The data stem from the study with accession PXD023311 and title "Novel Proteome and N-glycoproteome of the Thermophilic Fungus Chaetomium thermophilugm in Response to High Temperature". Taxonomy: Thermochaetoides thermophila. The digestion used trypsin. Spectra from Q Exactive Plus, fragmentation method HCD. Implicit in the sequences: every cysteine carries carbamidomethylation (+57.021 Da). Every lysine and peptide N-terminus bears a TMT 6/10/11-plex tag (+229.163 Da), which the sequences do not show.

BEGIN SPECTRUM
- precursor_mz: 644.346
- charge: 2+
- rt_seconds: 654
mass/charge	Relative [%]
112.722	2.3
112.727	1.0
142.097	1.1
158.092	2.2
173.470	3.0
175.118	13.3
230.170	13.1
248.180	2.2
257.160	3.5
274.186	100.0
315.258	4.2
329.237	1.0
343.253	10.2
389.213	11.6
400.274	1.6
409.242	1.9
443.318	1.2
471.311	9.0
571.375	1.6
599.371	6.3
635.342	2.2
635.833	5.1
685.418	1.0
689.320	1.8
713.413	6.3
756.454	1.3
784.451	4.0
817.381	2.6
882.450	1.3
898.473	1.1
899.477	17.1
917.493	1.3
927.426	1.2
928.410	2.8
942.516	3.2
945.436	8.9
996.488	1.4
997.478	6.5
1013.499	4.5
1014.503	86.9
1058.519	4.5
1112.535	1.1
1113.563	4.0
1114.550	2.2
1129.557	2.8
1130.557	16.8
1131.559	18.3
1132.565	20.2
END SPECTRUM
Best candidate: LQQNADDVR
Match probability: 0.99
PTMs: only the fixed ones; Formula: C50[13C]4H91N16[15N]O19; Share of listed intensity explained: 79%; Measured neutral mass: 1286.677 Da
Interpreted peaks: 175.118 -> y1, 274.186 -> y2, 389.213 -> y3, 689.320 -> y6, 817.381 -> y7, 945.436 -> y8, 343.253 -> b1, 471.311 -> b2, 599.371 -> b3, 713.413 -> b4, 784.451 -> b5, 899.477 -> b6, 1014.503 -> b7, 1113.563 -> b8, 158.092 -> y1-NH3, 257.160 -> y2-NH3, 927.426 -> y8-H2O, 928.410 -> y8-NH3, 882.450 -> b6-NH3, 996.488 -> b7-H2O, 997.478 -> b7-NH3, 315.258 -> a1, 443.318 -> a2, 571.375 -> a3, 685.418 -> a4, 756.454 -> a5, 635.342 -> precursor-H2O^2+, 635.833 -> precursor-NH3^2+, 230.170 -> tag ion